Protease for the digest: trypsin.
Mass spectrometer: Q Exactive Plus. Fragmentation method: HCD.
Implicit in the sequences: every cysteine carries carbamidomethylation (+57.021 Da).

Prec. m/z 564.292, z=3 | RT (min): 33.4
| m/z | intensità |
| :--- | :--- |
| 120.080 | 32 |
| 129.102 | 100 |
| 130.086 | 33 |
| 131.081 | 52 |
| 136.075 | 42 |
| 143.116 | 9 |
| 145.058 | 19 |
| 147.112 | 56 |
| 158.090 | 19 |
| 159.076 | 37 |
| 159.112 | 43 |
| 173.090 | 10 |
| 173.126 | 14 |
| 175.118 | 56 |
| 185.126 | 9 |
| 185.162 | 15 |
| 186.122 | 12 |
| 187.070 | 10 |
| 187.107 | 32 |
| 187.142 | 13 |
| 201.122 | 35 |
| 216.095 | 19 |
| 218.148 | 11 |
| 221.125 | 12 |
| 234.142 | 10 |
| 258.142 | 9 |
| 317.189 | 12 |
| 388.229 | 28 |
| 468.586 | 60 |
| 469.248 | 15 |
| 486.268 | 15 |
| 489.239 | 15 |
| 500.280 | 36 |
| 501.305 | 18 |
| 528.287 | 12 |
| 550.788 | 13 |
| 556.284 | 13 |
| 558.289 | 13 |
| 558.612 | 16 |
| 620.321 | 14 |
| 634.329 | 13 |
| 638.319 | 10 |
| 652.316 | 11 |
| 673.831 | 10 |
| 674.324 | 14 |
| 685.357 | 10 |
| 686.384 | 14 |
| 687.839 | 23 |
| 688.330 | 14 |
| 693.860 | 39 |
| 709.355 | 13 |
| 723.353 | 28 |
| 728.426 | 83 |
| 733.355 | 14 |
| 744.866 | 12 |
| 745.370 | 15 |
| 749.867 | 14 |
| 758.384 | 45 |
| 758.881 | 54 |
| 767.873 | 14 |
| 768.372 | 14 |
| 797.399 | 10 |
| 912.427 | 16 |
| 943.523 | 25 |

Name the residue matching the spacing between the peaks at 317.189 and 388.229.
Gap 71.040: alanine (A), residue mass 71.037.

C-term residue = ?
The residue is arginine (R).

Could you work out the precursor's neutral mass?
1689.854 Da. Working: subtract the proton mass 1.00728 from the m/z, then multiply by 3.

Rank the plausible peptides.
1. SAEFREREGQLAAAR	0.99

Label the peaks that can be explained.
y1+ 175.118, y3+ 317.189, y4+ 388.229, y5+ 501.305, y7+ 686.384, y9++ 486.268, y10++ 550.788, y12+++ 468.586, b2+ 159.076, b11++ 652.316, b12++ 687.839, b13++ 723.353, b14++ 758.881, y1-NH3+ 158.090, y11-NH3++ 620.321, y12-NH3++ 693.860, y13-NH3++ 758.384, b14-H2O++ 749.867, a2+ 131.081, precursor-H2O+++ 558.289, precursor-NH3+++ 558.612, imm F 120.080